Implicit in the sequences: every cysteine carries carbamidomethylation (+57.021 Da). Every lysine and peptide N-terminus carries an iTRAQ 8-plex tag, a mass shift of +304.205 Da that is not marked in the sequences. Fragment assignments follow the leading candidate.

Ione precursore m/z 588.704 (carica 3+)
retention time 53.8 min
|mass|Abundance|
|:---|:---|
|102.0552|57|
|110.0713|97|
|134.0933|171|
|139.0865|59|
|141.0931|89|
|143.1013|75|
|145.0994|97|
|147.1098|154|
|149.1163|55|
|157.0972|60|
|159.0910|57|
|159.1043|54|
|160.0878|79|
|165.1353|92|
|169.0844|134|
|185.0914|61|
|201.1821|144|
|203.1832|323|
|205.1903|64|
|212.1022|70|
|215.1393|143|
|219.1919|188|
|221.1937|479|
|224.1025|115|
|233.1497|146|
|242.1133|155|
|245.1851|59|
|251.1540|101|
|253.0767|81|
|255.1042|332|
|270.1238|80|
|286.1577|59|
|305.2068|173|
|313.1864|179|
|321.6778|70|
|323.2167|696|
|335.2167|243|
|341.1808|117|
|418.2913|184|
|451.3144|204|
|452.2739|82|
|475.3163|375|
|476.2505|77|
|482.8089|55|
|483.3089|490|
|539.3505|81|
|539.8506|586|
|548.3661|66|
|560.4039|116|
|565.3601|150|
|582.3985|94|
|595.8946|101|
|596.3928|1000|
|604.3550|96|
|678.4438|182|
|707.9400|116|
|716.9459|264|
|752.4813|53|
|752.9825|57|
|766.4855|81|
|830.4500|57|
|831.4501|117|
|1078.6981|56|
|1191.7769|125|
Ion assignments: [(233.1497, "y2 +LT"), (418.2913, "b1 +I"), (483.3089, "b3(2+) +KD"), (1078.6981, "b4 +L"), (539.8506, "b4(2+)"), (1191.7769, "b5 +I"), (596.3928, "b5(2+)"), (716.9459, "b8(2+) +PSG"), (766.4855, "b9(2+) +V"), (102.0552, "y1-18"), (215.1393, "y2-18"), (707.9400, "b8-18(2+)"), (341.1808, "internal PSGV"), (305.2068, "tag ion")]
Peptide call: IKDLIPSGVLT
Probability correct: 0.98
Elemental formula: C67[13C]14H142N18[15N]2O22
Cleavages seen: 6 of 10
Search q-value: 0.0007
Protein: Serpin 3 (A0A0A0U6U7)
Residues: 180-190
Protein's organism: Penaeus vannamei
Cleavage: one end was not made by the enzyme
Residues the ladder does not order: K2-D3, P6-G8, L10-T11

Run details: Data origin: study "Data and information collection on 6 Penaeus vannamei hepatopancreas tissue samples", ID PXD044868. The material is from Penaeus vannamei. Sample details: material: hepatopancreas; treatment: white spot syndrome virus infection; time: 12 h post infection. Protease used: trypsin. Run on Q Exactive HF.